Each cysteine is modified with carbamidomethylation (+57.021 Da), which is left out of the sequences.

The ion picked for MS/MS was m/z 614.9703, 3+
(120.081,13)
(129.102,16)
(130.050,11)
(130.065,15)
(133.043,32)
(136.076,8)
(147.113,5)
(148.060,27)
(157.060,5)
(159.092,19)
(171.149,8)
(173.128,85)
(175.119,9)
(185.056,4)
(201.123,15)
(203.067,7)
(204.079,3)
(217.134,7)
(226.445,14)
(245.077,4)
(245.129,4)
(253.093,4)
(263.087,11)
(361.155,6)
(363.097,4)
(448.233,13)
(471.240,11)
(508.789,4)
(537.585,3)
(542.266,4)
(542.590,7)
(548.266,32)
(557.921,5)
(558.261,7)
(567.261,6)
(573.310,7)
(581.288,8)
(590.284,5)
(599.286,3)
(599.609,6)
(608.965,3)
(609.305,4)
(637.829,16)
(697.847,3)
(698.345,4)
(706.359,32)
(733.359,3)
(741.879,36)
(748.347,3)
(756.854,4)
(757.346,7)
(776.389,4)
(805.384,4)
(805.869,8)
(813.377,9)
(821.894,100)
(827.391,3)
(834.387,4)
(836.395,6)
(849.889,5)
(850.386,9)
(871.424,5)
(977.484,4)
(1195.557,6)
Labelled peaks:
- y1, 175.12
- y3, 448.23
- y8 2+, 508.79
- y9 2+, 573.31
- y10 2+, 637.83
- y11 2+, 706.36
- y12 2+, 741.88
- y13 2+, 821.89
- y13 3+, 548.27
- y14 2+, 871.42
- y14 3+, 581.29
- b2, 201.12
- b3, 361.16
- b12 2+, 698.35
- y11-NH3 2+, 697.85
- y12-NH3 2+, 733.36
- y13-NH3 2+, 813.38
- a2, 173.13
- p-H2O 3+, 608.97
- C(cam) immonium, 133.04
- p-H2O 3+ iso1, 609.31
Match: TVCAHEELLRADLCR
Match probability: 99%
Mods: only the fixed ones; Elemental formula: C75H127N25O25S2; Calculated mass: 1841.8876 Da; Matched intensity: 58%; Bond coverage: 9 of 14; Protein match: Microfibrillar-associated protein 2 (MFAP2, P55001); Residues: 140-154

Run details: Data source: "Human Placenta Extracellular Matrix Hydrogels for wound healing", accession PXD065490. Sample: Homo sapiens. Recorded for this sample: material: decellularized placental extracellular matrix. Digested with trypsin. Acquired on Orbitrap Exploris 480.